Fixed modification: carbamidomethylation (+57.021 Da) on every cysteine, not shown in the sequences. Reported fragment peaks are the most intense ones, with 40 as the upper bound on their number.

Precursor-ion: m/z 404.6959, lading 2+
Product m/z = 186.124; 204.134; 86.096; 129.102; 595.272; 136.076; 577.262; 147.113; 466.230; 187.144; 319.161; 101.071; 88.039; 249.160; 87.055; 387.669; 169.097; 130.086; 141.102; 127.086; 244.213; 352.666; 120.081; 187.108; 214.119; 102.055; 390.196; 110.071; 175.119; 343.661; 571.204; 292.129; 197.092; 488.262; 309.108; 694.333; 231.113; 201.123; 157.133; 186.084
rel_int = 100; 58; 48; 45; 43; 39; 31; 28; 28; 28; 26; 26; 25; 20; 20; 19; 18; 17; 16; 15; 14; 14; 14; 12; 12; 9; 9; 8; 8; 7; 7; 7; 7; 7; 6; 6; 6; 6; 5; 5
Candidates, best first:
1. NVEFDGK: 99%
Modifications: none | Formula: C35H53N9O13 | Monoisotopic mass: 807.3763 Da | Matched intensity: 58% | Precursor neutral mass: 807.377 Da | Order not shown by the fragments: N1-V2
Ions assigned:
87.055,a1
88.039,imm D
102.055,imm E
120.081,imm F
129.102,y1-H2O
130.086,y1-NH3
147.113,y1
186.124,a2
187.108,y2-NH3
197.092,b2-NH3
204.134,y2
214.119,b2
319.161,y3
466.230,y4
577.262,y5-H2O
595.272,y5

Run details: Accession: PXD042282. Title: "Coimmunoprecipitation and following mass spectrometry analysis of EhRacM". The sample derives from Entamoeba histolytica HM-1:IMSS. Sample details: strain: HM-1:IMSS; material: trophozoites; genotype: empty vector (pEhEx-HA mock); treatment: DSP crosslinking; medium: BIS medium; extract: anti-HA co-immunoprecipitation eluate. Peptides were generated by digestion with trypsin. The mass spectrometer was Orbitrap Fusion Lumos.